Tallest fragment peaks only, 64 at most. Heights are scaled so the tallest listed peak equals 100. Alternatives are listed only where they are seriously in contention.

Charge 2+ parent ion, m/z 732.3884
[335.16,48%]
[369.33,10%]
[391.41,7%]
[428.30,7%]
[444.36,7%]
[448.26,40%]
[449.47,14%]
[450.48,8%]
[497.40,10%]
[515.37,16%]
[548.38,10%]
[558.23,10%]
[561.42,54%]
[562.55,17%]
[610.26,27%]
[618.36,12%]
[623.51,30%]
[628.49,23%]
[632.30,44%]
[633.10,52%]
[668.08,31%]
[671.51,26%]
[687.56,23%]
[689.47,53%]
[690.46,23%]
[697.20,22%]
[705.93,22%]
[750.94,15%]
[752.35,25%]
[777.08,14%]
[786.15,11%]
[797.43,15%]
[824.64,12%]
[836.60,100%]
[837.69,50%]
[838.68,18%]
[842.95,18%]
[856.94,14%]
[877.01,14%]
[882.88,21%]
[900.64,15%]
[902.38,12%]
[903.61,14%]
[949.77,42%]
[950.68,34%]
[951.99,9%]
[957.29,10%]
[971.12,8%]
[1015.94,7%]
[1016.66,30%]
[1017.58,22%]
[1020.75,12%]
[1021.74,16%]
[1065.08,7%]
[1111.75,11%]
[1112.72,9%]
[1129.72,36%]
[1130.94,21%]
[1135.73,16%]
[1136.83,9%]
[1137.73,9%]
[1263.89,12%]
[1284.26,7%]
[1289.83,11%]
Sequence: TVQDALFQILC[+57.0215]R
Reliability: secure, 99%
Modifications: carbamidomethylation on C11 | Formula: C64H106N18O19S | Residues the ladder does not order: T1-V2
Interpreted peaks: 335.16: y(2), 448.26: y(3), 561.42: y(4), 689.47: y(5), 836.60: y(6), 949.77: y(7), 1020.75: y(8), 1135.73: y(9), 1263.89: y(10), 632.30: y(10)++, 444.36: b(4), 515.37: b(5), 628.49: b(6), 903.61: b(8), 1016.66: b(9), 1129.72: b(10), 1289.83: b(11), 671.51: y(5)-H2O, 497.40: b(5)-H2O, 1111.75: b(10)-H2O, 562.55: y(4) 13C, 690.46: y(5) 13C, 837.69: y(6) 13C, 1017.58: b(9) 13C, 1136.83: y(9) 13C

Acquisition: This sample is of Arabidopsis thaliana origin. Proteolysis was carried out with trypsin. Source instrument: LTQ Orbitrap Velos. Fragment tolerance: 0.5 m/z.